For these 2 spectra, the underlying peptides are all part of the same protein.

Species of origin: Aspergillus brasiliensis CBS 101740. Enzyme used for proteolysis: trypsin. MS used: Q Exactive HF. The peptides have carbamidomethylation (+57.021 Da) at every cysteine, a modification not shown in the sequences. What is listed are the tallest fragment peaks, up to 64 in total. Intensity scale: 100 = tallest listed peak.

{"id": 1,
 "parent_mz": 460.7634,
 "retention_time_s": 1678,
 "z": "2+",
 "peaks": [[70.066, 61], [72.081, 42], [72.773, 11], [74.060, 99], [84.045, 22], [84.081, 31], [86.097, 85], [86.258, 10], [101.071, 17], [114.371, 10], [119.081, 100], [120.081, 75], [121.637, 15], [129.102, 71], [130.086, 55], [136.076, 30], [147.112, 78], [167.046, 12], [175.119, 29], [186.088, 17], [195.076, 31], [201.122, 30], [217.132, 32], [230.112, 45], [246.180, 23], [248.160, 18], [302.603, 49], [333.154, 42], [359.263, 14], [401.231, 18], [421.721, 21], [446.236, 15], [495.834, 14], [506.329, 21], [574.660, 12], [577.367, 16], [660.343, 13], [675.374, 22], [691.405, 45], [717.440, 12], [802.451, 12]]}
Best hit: TQNAFLVK (confidence 99%)
Fragment matches: y1 (147.11), y2 (246.18), y3 (359.26), y4 (506.33), y5 (577.37), y6 (691.41), b2 (230.11), y1-H2O (129.10), y1-NH3 (130.09), a1 (74.06), internal NA (186.09), internal NAF (333.15), internal NAFL (446.24), imm. V (72.08), imm. Q-NH3 (84.05), imm. K-NH3 (84.08), imm. L/I (86.10), imm. Q (101.07), imm. F (120.08)

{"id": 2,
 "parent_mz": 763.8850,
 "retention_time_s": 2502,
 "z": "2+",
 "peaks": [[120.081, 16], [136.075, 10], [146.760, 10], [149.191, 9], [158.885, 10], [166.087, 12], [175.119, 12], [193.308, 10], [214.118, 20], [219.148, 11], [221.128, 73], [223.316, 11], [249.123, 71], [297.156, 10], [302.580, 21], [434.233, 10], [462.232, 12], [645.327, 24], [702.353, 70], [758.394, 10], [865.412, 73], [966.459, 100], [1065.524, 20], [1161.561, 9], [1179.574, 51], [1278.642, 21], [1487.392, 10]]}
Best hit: TFVNVTYGPNASTR (confidence 99%)
Fragment matches: y1 (175.12), y4 (434.23), y6 (645.33), y7 (702.35), y8 (865.41), y9 (966.46), y10 (1065.52), y11 (1179.57), y12 (1278.64), b2 (249.12), b4 (462.23), y11-H2O (1161.56), a2 (221.13), internal VN (214.12), imm. F (120.08), imm. Y (136.08)

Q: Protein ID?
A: Ribosomal eL28/Mak16 domain-containing protein (ASPBRDRAFT_198802, A0A1L9UC31).

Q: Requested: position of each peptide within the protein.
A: TQNAFLVK (16-23), TFVNVTYGPNASTR (82-95).

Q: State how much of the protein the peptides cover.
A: Together they cover 22 out of 153 residues (14%).